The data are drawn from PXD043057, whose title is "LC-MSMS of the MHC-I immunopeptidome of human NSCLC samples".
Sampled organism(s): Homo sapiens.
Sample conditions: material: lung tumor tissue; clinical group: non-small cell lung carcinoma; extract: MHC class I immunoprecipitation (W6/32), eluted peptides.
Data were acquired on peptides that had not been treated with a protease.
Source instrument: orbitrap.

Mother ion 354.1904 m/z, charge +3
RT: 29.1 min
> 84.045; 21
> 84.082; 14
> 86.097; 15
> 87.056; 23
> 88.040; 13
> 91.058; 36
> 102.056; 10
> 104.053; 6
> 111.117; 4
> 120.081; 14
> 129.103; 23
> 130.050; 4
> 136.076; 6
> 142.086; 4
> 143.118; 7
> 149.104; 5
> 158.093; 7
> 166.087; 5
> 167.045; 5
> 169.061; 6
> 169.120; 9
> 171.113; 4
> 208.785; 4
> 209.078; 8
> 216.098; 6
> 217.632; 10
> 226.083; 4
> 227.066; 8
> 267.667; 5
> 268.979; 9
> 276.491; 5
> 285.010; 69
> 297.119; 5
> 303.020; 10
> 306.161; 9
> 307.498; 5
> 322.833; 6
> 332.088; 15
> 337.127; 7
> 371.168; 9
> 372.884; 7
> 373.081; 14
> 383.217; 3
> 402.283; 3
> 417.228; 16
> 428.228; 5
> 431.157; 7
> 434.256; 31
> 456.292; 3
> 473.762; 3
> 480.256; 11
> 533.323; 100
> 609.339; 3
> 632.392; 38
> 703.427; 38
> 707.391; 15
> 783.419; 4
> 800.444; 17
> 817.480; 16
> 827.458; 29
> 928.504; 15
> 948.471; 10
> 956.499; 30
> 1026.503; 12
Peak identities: y2 +RM at 306.161, y3 +K at 434.256, y3++ at 217.632, y4 +V at 533.323, y5 +V at 632.392, y6 +A at 703.427, y7 +N at 817.480, y8++ +E at 473.762, y3-NH3 at 417.228, y7-NH3 at 800.444, y8-H2O at 928.504, b2-H2O at 226.083, b2-NH3 at 227.066, a1 at 87.056, a2 at 216.098, imm E-H2O at 84.045, imm K-NH3 at 84.082, imm E at 102.056, imm M at 104.053
Likeliest peptide: NENAVVKRM
P(correct): 99%
Modified residues: none
Mass error: -0.1 ppm
Cleavages seen: 7 of 8
Source protein: Receptor-interacting serine/threonine-protein kinase 1 (RIPK1, Q13546)
Protein's organism: Homo sapiens
Precursor neutral mass: 1059.549 Da
Order taken from the database: R8-M9